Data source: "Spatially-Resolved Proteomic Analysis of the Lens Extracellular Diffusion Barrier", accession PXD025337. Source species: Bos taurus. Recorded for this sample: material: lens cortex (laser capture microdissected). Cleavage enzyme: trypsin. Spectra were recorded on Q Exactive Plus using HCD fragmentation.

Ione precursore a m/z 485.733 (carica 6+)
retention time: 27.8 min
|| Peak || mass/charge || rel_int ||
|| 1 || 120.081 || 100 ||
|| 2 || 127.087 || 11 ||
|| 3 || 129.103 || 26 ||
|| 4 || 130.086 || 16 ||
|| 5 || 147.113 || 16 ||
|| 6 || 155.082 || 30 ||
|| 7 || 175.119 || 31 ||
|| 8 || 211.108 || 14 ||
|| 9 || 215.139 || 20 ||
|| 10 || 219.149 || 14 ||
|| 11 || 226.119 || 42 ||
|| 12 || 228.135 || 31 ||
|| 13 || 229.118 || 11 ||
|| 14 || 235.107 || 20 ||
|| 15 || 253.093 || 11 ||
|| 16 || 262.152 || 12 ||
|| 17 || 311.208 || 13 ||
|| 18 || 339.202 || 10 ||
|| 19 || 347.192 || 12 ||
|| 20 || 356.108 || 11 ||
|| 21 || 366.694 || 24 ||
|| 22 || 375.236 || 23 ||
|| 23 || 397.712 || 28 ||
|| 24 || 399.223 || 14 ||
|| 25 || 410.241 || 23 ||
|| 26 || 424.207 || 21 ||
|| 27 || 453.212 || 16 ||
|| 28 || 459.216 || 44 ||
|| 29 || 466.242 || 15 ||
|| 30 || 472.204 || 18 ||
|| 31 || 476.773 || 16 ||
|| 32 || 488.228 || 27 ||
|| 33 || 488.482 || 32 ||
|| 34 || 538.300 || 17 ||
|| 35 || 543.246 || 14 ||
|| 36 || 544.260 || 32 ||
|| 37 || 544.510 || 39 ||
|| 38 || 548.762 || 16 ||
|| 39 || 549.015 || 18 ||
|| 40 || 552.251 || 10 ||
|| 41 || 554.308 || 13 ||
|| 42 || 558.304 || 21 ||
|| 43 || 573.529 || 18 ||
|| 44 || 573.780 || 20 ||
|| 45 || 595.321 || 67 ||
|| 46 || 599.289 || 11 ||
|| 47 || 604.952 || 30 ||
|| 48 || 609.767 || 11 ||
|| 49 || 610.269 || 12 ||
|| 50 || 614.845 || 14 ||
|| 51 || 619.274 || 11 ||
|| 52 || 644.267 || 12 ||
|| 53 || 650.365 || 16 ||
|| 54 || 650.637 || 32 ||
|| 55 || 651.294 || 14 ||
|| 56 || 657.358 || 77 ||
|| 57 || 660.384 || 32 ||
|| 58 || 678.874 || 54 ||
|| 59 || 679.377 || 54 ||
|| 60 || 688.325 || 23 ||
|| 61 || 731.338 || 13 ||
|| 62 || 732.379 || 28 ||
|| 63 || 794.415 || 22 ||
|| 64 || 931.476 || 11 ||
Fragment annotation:
y1 175.119
y2 262.152
y3 375.236
y4 538.300
y5 595.321
y6 732.379
y6^2 366.694
y7^2 424.207
y11^2 688.325
y11^3 459.216
y13^3 543.246
y15^3 604.952
y16^3 650.637
b2 228.135
b4 472.204
b5 619.274
b2-NH3 211.108
immonium F 120.081
Ranked matches:
- VQEDFVEIHGKHN(deam)ERQDDHGYISR: fair
- VQEDFVEIHGKHNERQDDHGYISR via the M+1 peak: speculative
- VQEDFVEIHGKHNERQ(deam)DDHGYISR: speculative
Neutral mass: 2908.354 Da